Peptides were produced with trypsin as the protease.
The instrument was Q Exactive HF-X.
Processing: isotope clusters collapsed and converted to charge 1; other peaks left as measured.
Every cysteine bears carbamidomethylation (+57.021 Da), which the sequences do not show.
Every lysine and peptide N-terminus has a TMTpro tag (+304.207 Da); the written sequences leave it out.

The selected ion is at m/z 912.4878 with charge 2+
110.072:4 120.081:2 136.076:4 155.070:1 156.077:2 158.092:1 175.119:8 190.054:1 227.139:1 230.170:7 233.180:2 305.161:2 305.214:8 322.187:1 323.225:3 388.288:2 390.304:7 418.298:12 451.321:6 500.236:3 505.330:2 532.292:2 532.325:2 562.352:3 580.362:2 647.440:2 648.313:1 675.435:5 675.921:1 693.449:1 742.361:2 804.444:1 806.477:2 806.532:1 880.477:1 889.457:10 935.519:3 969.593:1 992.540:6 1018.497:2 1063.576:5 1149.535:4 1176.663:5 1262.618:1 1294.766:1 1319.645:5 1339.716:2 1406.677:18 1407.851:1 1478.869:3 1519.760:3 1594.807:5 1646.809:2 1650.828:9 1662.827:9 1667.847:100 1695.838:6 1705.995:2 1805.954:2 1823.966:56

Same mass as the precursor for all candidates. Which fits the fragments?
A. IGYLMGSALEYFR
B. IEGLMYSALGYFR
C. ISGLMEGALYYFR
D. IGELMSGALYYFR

C
Matching the b and y ions to the spectrum gives 5 for A, 5 for B, 19 for C and 11 for D.

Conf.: near certain
Annotated peaks:
y1 175.119
y2 322.187
y4 648.313
y7 889.457
y8 1018.497
y9 1149.535
y10 1262.618
y11 1319.645
y12 1406.677
b1 418.298
b2 505.330
b3 562.352
b4 675.435
b5 806.477
b6 935.519
b7 992.540
b8 1063.576
b9 1176.663
b10 1339.716
y1-NH3 158.092
y2-NH3 305.161
a1 390.304
a4 647.440
precursor 1823.966
imm(F) 120.081
imm(Y) 136.076
cleaved tag 305.214